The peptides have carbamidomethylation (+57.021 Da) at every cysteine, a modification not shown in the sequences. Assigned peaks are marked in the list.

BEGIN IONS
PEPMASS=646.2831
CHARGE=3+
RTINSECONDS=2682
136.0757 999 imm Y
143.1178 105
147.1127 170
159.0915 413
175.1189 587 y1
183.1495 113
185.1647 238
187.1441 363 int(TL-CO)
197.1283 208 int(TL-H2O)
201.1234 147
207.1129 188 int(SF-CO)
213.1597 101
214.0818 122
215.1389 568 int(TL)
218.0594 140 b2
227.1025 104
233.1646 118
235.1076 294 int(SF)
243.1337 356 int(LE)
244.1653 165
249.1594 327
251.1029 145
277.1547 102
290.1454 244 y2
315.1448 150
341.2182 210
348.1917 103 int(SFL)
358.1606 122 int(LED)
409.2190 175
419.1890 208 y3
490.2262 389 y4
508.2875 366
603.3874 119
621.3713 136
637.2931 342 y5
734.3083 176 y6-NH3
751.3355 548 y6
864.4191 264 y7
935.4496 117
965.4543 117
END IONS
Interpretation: GCSFLEDYTLNFAEDR
Est. probability: 99%
Chemical formula: C84H121N21O30S
Calculated mass: 1935.8309 Da
Precursor error: -1.8 ppm
Intensity explained: 62%
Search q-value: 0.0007
Neutral mass: 1935.827 Da
Residues the ladder does not order: G1-C2, S3-T9

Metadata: Protease for the digest: trypsin. Peptides were fragmented with HCD and the spectra were recorded on Q Exactive.